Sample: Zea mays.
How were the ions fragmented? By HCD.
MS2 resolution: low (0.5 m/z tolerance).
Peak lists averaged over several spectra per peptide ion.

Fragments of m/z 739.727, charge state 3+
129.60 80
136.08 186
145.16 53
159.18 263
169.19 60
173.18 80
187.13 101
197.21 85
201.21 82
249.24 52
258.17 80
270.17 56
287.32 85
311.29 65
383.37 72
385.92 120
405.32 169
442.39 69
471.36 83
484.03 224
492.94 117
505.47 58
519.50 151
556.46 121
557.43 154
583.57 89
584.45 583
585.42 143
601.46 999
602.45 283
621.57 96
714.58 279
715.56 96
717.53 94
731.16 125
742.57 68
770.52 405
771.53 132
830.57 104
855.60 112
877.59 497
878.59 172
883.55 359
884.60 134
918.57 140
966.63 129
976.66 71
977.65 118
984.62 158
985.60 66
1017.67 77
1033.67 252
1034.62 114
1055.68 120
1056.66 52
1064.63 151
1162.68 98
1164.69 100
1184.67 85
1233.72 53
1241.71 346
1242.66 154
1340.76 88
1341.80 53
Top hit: RAENIWLTAEGVYLPVNGSK
Chance of being right: 99%
Next best: nothing close
Modified residues: none; Chemical formula: C100H157N27O30; Explained intensity: 74%; Bond coverage: 12 of 19
Ions assigned: 136.08 is Y immonium, 159.18 is W immonium, 385.92 is b6²⁺, 405.32 is y4, 442.39 is b7²⁺, 471.36 is b4, 492.94 is b8²⁺, 556.46 is a5, 584.45 is b5, 585.42 is b5 isotope, 601.46 is y6, 602.45 is y6 isotope, 621.57 is b11²⁺, 714.58 is y7, 715.56 is y7 isotope, 742.57 is a6, 770.52 is b6, 771.53 is b6 isotope, 855.60 is a7, 877.59 is y8, 878.59 is y8 isotope, 883.55 is b7, 884.60 is b7 isotope, 966.63 is b8-H2O, 976.66 is y9, 984.62 is b8, 985.60 is b8 isotope, 1033.67 is y10, 1034.62 is y10 isotope, 1055.68 is b9, 1056.66 is b9 isotope, 1162.68 is y11, 1184.67 is b10, 1233.72 is y12, 1241.71 is b11, 1242.66 is b11 isotope, 1340.76 is b12, 1341.80 is b12 isotope